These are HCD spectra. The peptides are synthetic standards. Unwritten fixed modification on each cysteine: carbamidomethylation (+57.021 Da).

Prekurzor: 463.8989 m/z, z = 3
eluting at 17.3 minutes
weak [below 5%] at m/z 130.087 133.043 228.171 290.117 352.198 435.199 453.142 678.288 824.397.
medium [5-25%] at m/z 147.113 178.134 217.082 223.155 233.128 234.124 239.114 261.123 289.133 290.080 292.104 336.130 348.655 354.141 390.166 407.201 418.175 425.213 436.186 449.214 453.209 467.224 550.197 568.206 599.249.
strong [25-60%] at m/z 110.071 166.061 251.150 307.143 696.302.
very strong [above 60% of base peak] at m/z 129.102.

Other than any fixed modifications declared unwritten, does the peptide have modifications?
None to report.

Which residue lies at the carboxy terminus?
Lysine, written K.

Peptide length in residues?
A total of 11 residues.

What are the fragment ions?
immonium H (110.071); y(1)-H2O (129.102); y(1)-NH3 (130.087); immonium C(cam) (133.043); y(1) (147.113); internal TD (217.082); a(2) (223.155); internal VK (228.171); internal PY-CO (233.128); internal HT (239.114); b(2) (251.150); internal PY (261.123); y(2)-H2O (289.133); internal EC (290.080); y(2)-NH3 (290.117); y(2) (307.143); internal HTD-H2O (336.130); y(5)++ (348.655); b(3) (352.198); internal HTD (354.141); internal PYE (390.166); y(3)-H2O (418.175); y(3) (436.186); b(4)-H2O (449.214); internal YEC (453.142); internal HTDV (453.209); b(4) (467.224); internal PYEC (550.197); y(4) (599.249); y(5)-H2O (678.288); y(5) (696.302); y(6) (824.397)

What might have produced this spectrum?
1. IHTDVKPYECK | 0.99

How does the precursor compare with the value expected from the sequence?
Compared with the calculated m/z (463.8992), the error amounts to -0.7 ppm.

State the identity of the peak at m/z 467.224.
Peak at m/z 467.224, assigned b(4): the first 4 residues (IHTD), charge 1+.

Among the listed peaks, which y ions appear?
y1, y2, y3, y4, y5 and y6.

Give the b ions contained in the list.
b2, b3 and b4.